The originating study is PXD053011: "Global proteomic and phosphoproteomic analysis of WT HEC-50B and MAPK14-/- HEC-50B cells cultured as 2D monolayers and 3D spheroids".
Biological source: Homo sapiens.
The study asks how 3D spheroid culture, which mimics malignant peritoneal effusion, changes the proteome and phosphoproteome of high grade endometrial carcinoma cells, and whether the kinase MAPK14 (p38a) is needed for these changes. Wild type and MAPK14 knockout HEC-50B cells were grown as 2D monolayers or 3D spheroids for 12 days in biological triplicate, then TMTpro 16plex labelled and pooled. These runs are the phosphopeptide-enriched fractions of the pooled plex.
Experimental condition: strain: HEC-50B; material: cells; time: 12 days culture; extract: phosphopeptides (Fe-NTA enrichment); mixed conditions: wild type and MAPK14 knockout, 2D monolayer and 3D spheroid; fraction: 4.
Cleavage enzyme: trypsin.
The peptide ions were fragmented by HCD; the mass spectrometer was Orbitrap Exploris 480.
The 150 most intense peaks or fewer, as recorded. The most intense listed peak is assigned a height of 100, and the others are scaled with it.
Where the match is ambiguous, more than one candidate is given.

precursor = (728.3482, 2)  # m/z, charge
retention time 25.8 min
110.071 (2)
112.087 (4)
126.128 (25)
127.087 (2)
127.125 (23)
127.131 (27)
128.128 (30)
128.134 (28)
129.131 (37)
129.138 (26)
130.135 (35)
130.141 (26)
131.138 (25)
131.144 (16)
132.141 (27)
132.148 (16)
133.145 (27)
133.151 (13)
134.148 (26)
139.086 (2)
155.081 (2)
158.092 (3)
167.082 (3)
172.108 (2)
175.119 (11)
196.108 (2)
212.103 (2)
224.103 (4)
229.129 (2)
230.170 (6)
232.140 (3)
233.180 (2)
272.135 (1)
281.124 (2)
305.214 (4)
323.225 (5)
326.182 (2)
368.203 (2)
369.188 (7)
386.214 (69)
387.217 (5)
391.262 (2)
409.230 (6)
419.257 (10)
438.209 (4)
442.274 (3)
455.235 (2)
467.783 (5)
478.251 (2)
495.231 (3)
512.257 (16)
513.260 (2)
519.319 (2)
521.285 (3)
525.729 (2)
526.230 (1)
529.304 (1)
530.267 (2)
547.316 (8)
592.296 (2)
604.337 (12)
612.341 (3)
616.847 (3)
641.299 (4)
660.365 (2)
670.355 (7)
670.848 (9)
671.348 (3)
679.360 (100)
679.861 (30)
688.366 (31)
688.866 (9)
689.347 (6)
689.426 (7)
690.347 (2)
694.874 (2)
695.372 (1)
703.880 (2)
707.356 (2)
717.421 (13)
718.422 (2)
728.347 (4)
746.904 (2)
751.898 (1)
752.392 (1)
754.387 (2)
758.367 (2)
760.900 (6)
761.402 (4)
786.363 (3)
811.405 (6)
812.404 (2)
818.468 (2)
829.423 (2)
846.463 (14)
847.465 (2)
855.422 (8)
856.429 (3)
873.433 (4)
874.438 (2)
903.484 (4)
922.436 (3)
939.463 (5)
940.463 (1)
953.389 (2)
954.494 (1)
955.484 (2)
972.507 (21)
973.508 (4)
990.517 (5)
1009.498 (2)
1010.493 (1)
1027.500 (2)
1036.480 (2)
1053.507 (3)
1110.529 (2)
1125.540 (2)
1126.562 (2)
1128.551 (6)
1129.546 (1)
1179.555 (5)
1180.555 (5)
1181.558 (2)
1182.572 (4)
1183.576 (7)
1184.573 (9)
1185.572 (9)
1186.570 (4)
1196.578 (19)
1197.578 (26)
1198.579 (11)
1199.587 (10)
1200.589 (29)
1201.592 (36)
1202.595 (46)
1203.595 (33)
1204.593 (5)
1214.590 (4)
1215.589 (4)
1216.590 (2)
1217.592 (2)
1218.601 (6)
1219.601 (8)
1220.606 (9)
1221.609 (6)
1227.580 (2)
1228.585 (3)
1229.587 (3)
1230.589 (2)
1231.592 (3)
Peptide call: (tmtpro)-NQGIEGS(ph)PGGR
How sure: 0.99
Modified residues: a TMTpro tag on the N-terminus and phosphorylation on S7
Calculated monoisotopic mass: 1454.6840 Da
Matched intensity: 60%
Cleavages seen: 9 of 10
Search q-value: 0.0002
Taxon: Homo sapiens
Neutral mass: 1454.682 Da
Peak labels: 112.087 Imm-R-NH3 | 126.128 reporter | 127.087 PG-CO internal | 127.125 reporter | 127.131 reporter | 128.128 reporter | 128.134 reporter | 129.131 reporter | 129.138 reporter | 130.135 reporter | 130.141 reporter | 131.138 reporter | 131.144 reporter | 132.141 reporter | 132.148 reporter | 133.145 reporter | 133.151 reporter | 134.148 reporter | 155.081 PG internal | 158.092 y1-NH3 | 175.119 y1 | 212.103 PGG internal | 232.140 y2 | 272.135 y3-NH3 | 305.214 tag ion | 368.203 y4-H2O | 369.188 y4-NH3 | 386.214 y4 | 387.217 y4 isotope | 391.262 a1 | 419.257 b1 | 455.235 y5-H3PO4 | 512.257 y6-H3PO4 | 513.260 y6-H3PO4 isotope | 519.319 a2 | 529.304 b2-H2O | 547.316 b2 | 604.337 b3 | 641.299 y7-H3PO4 | 679.360 parent-H3PO4++ | 679.861 parent-H3PO4++ isotope | 689.426 a4 | 717.421 b4 | 718.422 b4 isotope | 728.347 parent++ | 754.387 y8-H3PO4 | 811.405 y9-H3PO4 | 812.404 y9-H3PO4 isotope | 818.468 a5 | 846.463 b5 | 847.465 b5 isotope | 903.484 b6 | 939.463 y10-H3PO4 | 940.463 y10-H3PO4 isotope | 972.507 b7-H3PO4 | 973.508 b7-H3PO4 isotope